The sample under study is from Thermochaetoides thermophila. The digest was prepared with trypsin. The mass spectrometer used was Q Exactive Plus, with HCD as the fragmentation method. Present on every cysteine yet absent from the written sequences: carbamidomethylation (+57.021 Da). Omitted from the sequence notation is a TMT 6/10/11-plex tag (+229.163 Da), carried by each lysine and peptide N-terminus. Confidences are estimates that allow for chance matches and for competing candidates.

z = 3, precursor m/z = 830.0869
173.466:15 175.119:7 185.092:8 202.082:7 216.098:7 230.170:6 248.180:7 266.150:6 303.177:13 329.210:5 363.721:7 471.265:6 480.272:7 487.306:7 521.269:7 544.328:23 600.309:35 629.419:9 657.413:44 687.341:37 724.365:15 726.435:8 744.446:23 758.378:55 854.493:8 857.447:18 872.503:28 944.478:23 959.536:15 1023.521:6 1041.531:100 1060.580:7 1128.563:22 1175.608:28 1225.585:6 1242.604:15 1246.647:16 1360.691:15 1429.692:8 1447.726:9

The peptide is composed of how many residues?
The peptide has 23 residues.

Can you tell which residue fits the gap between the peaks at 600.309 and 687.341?
The difference is 87.032, which corresponds to serine (S), residue mass 87.032.

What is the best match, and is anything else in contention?
#1 GLSGLSQSTDANSPSVASPAEQR | confident

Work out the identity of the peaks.
175.12 = y1+, 303.18 = y2+, 600.31 = y5+, 687.34 = y6+, 758.38 = y7+, 857.45 = y8+, 944.48 = y9+, 1041.53 = y10+, 521.27 = y10++, 1128.56 = y11+, 1242.60 = y12+, 487.31 = b3+, 544.33 = b4+, 657.41 = b5+, 744.45 = b6+, 872.50 = b7+, 959.54 = b8+, 1060.58 = b9+, 1175.61 = b10+, 1246.65 = b11+, 1360.69 = b12+, 1447.73 = b13+, 1023.52 = y10-H2O+, 1225.59 = y12-NH3+, 726.44 = b6-H2O+, 854.49 = b7-H2O+, 629.42 = a5+, 185.09 = internal SP, 202.08 = internal NS, 216.10 = internal SQ, 230.17 = tag ion

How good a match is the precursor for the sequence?
Using the theoretical m/z of 830.0874, one obtains an error of -0.6 ppm.

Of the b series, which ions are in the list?
b3, b4, b5, b6, b7, b8, b9, b10, b11, b12 and b13.

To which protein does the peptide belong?
Putative translation initiation factor (CTHT_0066060, G0SGE7, Chaetomium thermophilum), residues 11 to 33.